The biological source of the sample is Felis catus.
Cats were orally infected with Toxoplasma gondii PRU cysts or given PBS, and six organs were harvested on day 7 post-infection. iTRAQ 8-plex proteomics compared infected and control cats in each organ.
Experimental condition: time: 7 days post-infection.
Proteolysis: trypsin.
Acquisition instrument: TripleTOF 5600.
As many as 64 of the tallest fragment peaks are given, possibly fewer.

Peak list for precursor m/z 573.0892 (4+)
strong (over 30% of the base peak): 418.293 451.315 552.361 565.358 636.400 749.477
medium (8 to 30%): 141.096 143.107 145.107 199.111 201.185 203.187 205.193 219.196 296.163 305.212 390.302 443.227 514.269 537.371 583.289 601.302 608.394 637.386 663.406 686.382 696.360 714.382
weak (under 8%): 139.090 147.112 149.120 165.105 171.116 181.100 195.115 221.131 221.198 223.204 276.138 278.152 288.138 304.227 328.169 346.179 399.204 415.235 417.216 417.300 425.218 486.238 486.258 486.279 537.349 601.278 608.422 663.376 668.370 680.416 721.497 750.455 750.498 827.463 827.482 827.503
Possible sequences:
* (itraq8)-IFAIPPTFASIFQTK(itraq8) (99%)
Chemical formula: C97[13C]14H173N23[15N]2O26
Calculated mass: 2288.3394 Da
Bonds covered: 8 of 14
Protein's organism: Felis catus
Precursor neutral mass: 2288.328 Da
Order not shown by the fragments: P5-I11
Matched peaks: {"305.212": "cleaved tag", "390.302": "a1", "418.293": "b1", "443.227": "int(PPTF)", "451.315": "y1", "537.371": "a2", "552.361": "y2", "565.358": "b2", "608.394": "a3", "636.400": "b3", "663.406": "y3-NH3", "680.416": "y3", "749.477": "b4", "827.482": "y12++", "827.503": "y4"}